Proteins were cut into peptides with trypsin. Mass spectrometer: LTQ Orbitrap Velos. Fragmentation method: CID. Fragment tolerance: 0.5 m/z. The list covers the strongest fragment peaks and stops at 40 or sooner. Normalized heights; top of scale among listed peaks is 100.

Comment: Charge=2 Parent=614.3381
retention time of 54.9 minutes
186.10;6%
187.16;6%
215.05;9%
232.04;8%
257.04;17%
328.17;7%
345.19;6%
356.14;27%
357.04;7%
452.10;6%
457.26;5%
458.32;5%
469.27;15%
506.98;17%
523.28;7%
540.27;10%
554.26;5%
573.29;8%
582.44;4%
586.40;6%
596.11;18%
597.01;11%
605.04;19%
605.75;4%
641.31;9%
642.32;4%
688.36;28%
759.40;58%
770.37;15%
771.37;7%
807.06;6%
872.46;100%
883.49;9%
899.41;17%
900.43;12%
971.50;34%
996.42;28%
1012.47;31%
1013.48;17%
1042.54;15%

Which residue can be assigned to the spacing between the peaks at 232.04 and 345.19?
The residue matching the gap of 113.15 is leucine or isoleucine (L/I), residue mass 113.08.

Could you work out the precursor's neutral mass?
1226.662 Da, from (m/z − 1.00728) × 2.

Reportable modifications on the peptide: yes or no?
No modification to report.

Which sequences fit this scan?
NAAVLADDLIGR, probability 99%

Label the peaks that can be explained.
186.10 = b2; 215.05 = y2-NH3; 232.04 = y2; 257.04 = b3; 345.19 = y3; 356.14 = b4; 357.04 = b4 13C; 452.10 = b5-NH3; 458.32 = y4; 469.27 = b5; 523.28 = b6-NH3; 540.27 = b6; 573.29 = y5; 688.36 = y6; 759.40 = y7; 770.37 = b8; 771.37 = b8 13C; 872.46 = y8; 883.49 = b9; 971.50 = y9; 996.42 = b10; 1042.54 = y10

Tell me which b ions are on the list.
b2, b3, b4, b5, b6, b8, b9 and b10.

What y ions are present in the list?
y2, y3, y4, y5, y6, y7, y8, y9 and y10.

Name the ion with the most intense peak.
You are looking at y8 at m/z 872.46, which corresponds to the last 8 residues (LADDLIGR), charge 1+.

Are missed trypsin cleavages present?
Count: 0.